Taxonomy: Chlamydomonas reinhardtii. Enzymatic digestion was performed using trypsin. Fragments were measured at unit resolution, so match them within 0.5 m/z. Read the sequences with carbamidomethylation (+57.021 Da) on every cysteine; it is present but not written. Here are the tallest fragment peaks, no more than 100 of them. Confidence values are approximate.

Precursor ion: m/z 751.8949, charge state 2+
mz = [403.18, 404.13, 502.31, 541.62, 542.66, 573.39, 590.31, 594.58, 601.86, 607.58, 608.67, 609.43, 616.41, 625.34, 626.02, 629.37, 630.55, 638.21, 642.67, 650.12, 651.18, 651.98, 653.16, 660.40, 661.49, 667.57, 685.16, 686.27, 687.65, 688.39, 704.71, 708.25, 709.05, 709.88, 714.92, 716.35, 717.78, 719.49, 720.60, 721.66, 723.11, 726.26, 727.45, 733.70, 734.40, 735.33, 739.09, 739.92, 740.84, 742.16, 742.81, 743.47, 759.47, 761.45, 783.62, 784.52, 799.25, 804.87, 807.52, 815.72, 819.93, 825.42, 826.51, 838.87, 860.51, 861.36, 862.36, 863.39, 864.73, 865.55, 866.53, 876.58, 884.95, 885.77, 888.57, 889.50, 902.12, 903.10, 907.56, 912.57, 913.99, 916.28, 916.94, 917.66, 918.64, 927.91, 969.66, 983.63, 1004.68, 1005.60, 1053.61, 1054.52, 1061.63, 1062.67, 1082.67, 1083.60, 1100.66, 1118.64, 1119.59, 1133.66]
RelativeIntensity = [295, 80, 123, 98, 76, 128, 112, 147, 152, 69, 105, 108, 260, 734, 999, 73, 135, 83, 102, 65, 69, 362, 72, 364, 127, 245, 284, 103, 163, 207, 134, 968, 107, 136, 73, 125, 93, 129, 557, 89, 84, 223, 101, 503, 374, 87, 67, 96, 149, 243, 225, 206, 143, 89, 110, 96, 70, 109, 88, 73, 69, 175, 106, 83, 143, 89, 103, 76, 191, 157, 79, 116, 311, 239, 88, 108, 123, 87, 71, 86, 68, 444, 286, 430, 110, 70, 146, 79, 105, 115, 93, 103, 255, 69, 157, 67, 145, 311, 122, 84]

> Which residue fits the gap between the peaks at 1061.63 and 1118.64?
Observed difference: 57.01. Matching residue: glycine (G). Residue mass: 57.02.

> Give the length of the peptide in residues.
A total of 18 residues.

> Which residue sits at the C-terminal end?
R (arginine).

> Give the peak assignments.
y(5)+	403.18
y(6)+ +V	502.31
y(7)+ +A	573.39
y(8)+ +S	660.40
y(9)+ +V	759.47
y(10)+ +T	860.51
y(11)+ +G	917.66
y(12)+ +S	1004.68
y(13)+ +G	1061.63
y(14)+ +G	1118.64
y(15)++ +L	616.41
y(16)++ +A	651.98
b(13)+	1100.66
b(8)-H2O+	625.34
b(11)-H2O+	912.57
b(12)-H2O+	983.63
b(13)-H2O+	1082.67
y(5)+ isotope	404.13
y(8)+ isotope	661.49
y(10)+ isotope	861.36
y(11)+ isotope	918.64
y(13)+ isotope	1062.67
b(13)-H2O+ isotope	1083.60
y(14)+ isotope	1119.59

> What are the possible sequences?
* TVALGGSGTVSAVGGGGR: 99%

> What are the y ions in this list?
y5, y6, y7, y8, y9, y10, y11, y12, y13, y14, y15 and y16.

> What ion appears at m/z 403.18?
m/z 403.18: y(5)+, the last 5 residues (GGGGR), charge 1+.

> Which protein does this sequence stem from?
RING-type domain-containing protein (CHLRE_36g759597v5, A0A2K3CMU6), residues 264 to 281.